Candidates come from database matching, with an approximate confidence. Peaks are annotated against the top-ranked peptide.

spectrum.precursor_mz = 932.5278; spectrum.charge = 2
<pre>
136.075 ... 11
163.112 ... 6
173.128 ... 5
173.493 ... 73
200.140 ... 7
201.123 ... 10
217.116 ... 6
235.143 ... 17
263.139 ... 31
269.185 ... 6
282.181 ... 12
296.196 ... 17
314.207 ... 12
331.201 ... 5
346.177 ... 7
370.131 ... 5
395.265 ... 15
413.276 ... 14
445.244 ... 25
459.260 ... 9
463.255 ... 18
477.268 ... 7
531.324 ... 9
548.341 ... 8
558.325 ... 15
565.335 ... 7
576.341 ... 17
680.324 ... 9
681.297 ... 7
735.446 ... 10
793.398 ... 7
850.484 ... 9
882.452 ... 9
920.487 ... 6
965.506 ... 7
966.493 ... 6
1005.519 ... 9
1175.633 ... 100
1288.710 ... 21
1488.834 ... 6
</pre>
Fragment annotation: {"565.34": "y(5)", "735.45": "y(7)", "965.51": "y(9)", "1175.63": "y(11)", "1288.71": "y(12)", "1488.83": "y(14)", "263.14": "b(2)", "463.26": "b(4)", "576.34": "b(5)", "445.24": "b(4)-H2O", "558.33": "b(5)-H2O", "235.14": "a(2)", "548.34": "a(5)", "173.13": "internal IS-CO", "201.12": "internal IS", "296.20": "internal ISL-H2O", "314.21": "internal ISL", "477.27": "internal YISL", "136.08": "imm Y"}
Potential peptides: {"VYISLLPLDDGLSLAFK": 0.99}
Monoisotopic mass: 1863.0394 Da
Precursor error: +0.9 ppm
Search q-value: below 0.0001
Protein: Catechol O-methyltransferase domain-containing protein 1 (Comtd1, Q8BIG7)
Position in protein: 245-261
Species: Mus musculus
Observed mass: 1863.041 Da

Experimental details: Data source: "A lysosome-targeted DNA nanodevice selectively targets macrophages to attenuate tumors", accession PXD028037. The sample derives from Mus musculus. The sample was digested using trypsin. Spectra were acquired by HCD fragmentation; the instrument was Orbitrap Fusion Lumos.